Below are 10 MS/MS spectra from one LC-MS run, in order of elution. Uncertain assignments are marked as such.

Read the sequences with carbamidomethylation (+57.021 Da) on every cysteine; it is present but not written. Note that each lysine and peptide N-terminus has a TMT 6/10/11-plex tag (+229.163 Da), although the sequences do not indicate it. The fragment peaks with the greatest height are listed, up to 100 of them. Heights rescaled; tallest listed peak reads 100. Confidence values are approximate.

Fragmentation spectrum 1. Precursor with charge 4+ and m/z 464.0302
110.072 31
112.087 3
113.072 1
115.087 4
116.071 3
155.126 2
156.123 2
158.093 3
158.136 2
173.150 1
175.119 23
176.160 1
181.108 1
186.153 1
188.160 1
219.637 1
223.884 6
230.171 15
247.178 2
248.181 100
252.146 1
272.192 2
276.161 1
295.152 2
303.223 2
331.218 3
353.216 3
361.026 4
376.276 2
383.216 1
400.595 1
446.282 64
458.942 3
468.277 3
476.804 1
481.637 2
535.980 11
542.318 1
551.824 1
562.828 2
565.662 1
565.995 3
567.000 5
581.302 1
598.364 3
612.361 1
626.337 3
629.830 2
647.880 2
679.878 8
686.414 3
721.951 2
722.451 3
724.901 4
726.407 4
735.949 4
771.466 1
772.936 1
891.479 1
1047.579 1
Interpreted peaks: no ion series assigned
Peptide: not identified

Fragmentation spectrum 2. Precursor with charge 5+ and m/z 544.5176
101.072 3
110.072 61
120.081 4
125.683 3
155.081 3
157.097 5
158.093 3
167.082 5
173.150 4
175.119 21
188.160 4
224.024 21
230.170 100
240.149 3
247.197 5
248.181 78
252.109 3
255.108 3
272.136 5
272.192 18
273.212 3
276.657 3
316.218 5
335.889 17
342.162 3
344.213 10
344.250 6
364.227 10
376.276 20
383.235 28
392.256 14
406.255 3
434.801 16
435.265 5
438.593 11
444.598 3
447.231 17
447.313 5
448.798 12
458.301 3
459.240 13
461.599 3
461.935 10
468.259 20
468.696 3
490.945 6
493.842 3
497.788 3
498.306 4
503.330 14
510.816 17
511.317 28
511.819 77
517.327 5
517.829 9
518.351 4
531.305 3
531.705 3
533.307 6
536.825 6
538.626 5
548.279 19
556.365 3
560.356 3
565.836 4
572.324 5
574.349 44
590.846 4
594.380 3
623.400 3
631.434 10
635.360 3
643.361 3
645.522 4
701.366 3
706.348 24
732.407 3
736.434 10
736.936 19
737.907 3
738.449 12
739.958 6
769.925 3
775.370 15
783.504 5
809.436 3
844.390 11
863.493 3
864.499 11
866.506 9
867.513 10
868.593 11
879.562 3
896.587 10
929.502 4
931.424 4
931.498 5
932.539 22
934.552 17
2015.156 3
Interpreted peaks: no ion series assigned
Peptide: no confident match

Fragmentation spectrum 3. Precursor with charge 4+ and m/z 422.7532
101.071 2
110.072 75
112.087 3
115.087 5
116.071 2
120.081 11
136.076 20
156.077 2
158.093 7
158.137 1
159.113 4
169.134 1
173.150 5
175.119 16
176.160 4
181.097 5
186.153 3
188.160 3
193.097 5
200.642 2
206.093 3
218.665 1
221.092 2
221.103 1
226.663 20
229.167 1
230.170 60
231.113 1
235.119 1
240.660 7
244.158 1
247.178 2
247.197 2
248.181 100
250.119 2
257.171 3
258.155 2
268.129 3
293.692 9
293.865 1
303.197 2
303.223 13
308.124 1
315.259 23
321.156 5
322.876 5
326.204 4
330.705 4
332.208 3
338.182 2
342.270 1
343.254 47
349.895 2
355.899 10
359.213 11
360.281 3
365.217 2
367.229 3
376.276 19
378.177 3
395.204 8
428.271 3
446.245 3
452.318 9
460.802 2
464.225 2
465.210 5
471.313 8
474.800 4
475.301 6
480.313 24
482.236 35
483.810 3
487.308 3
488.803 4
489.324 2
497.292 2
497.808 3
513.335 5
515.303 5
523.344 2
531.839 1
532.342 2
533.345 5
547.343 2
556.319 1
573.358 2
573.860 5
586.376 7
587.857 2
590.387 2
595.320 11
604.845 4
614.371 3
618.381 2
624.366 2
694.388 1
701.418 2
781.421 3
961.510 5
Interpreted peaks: no ion series assigned
Peptide: no confident match

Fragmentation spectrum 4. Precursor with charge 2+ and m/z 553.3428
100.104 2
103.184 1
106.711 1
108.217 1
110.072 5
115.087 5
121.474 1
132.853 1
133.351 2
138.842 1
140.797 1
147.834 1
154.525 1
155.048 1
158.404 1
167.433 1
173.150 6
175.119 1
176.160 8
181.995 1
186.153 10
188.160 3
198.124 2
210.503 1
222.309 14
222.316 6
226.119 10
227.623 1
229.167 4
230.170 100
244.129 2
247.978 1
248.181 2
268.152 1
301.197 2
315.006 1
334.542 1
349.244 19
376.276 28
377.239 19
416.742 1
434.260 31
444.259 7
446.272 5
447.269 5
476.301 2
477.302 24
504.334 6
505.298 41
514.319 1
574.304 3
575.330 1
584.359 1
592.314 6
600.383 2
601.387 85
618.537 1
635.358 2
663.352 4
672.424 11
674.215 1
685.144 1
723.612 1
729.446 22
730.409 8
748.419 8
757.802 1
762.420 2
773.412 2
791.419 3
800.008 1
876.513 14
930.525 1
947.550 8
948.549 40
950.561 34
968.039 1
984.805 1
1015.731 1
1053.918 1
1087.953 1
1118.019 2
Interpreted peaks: no ion series assigned
Peptide: no confident match

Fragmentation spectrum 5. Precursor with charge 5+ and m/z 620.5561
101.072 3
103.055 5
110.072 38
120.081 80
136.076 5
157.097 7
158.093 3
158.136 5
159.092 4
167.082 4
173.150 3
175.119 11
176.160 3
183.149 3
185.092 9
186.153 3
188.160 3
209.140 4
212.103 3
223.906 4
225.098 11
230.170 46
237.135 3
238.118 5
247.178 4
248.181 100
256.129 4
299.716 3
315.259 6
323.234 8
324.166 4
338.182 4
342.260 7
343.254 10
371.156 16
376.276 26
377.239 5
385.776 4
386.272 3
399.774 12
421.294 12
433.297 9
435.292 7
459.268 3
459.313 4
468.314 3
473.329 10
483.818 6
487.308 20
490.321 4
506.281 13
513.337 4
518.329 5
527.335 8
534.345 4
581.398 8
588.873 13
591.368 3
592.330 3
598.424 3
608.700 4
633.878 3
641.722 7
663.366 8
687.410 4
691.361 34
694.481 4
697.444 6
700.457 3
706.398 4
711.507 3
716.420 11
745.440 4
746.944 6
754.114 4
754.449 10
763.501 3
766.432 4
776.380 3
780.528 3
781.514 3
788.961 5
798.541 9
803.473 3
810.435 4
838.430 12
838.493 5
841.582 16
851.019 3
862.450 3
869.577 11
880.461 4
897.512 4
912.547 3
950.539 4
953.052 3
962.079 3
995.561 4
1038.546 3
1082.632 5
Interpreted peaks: no ion series assigned
Peptide: unidentified

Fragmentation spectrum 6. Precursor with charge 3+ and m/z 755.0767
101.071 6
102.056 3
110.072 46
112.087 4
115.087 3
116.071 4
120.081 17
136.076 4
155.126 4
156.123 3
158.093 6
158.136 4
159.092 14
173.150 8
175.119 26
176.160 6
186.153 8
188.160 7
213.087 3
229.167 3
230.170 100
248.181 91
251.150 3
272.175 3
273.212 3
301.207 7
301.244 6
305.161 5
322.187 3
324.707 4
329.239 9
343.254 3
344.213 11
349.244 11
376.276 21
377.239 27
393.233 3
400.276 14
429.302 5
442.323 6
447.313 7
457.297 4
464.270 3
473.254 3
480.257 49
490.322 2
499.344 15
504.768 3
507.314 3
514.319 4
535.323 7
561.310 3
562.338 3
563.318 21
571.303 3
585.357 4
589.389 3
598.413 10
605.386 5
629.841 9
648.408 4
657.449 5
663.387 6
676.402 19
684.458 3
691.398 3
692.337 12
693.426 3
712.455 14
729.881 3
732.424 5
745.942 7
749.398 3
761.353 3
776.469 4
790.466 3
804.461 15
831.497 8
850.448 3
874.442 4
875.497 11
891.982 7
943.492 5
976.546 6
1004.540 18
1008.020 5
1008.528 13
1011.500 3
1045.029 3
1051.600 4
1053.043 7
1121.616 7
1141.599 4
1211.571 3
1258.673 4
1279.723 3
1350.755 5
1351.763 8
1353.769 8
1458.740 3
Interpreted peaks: no ion series assigned
Peptide: unknown

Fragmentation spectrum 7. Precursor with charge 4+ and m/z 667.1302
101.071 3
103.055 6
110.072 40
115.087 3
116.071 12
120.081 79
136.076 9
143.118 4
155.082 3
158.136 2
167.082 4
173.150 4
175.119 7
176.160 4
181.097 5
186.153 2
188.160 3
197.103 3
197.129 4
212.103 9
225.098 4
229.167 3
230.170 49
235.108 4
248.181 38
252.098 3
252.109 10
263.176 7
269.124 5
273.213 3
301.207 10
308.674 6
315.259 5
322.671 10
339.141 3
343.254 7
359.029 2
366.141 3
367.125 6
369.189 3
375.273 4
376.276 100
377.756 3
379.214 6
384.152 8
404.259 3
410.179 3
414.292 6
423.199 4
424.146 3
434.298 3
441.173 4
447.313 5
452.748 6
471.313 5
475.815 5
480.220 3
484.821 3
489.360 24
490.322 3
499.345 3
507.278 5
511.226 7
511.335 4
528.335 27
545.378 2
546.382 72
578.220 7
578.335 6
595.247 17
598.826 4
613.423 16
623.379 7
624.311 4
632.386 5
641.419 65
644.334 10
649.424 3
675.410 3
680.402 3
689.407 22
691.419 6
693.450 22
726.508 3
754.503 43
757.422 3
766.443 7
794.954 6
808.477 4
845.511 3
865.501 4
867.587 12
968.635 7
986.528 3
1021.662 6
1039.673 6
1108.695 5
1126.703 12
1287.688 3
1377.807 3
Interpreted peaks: no ion series assigned
Peptide: no reliable match

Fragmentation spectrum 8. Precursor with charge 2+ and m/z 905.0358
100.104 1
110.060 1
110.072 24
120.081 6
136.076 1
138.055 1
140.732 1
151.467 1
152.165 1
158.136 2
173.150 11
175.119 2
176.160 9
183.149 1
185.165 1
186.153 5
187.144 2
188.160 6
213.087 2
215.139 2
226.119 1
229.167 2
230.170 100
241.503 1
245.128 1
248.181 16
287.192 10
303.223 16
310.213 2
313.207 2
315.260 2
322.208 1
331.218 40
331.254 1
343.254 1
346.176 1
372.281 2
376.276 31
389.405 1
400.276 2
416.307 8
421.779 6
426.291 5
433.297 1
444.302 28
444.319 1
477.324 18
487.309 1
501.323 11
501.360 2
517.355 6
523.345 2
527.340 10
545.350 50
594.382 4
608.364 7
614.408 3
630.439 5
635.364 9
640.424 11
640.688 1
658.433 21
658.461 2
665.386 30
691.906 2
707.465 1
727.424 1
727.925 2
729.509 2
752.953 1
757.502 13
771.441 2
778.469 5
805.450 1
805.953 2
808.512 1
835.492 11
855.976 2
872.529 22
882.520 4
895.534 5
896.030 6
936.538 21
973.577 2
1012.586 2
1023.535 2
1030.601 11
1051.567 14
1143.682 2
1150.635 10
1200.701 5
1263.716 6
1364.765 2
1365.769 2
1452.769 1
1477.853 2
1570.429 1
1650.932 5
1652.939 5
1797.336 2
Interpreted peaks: no ion series assigned
Peptide: no reliable match

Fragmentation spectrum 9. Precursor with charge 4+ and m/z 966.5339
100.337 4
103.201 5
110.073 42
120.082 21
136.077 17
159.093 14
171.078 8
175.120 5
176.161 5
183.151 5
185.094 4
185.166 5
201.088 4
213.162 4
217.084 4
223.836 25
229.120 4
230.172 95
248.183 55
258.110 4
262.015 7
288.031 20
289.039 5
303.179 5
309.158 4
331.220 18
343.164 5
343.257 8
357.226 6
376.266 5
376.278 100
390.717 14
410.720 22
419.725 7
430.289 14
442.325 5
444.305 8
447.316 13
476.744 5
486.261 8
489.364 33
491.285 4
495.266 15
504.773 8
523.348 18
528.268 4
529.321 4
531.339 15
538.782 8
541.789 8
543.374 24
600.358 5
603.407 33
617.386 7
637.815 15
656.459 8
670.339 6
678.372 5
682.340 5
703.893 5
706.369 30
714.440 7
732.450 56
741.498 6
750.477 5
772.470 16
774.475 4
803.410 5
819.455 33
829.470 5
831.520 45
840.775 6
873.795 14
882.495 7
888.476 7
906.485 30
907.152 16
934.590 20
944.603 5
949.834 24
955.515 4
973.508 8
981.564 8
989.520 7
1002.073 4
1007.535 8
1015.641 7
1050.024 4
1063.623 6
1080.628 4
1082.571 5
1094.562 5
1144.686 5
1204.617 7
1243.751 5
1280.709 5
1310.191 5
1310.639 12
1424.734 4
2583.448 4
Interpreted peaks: no ion series assigned
Peptide: none found

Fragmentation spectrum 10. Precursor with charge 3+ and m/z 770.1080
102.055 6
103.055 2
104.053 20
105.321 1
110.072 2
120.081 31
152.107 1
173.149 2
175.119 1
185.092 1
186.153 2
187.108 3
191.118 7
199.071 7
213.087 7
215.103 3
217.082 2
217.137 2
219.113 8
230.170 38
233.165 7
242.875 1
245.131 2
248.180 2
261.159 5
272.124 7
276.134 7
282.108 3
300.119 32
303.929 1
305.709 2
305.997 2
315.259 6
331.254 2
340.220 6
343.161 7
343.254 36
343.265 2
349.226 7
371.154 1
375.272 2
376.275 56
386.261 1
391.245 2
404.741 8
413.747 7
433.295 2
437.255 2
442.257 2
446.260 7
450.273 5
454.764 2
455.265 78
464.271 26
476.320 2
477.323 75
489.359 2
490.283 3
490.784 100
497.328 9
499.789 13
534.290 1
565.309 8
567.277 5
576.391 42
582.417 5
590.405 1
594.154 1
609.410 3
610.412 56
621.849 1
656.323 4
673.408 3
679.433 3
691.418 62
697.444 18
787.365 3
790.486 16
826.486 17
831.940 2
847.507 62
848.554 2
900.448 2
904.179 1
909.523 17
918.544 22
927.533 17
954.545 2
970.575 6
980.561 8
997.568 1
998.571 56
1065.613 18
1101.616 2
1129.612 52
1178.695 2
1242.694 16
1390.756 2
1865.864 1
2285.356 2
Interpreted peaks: no ion series assigned
Peptide: none found
A peptide near this m/z would explain some peaks: LPGISETAMIFAGVDVTK (3+, m/z 769.77): y1 376.275, y2 477.323, b3 497.328, y3 576.391, b4 610.412, y4 691.418, b5 697.444, y5 790.486, b6 826.486, y6 847.507, y7 918.544, b7 927.533, b8 998.571, y8 1065.613, b9 1129.612, y9 1178.695, b10 1242.694

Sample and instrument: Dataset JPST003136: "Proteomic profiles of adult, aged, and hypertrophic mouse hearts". Species: Mus musculus. Sample conditions: strain: C57BL/6J; material: heart left ventricle. Protease used: trypsin. Tandem mass spectra were obtained on Q Exactive by means of HCD fragmentation.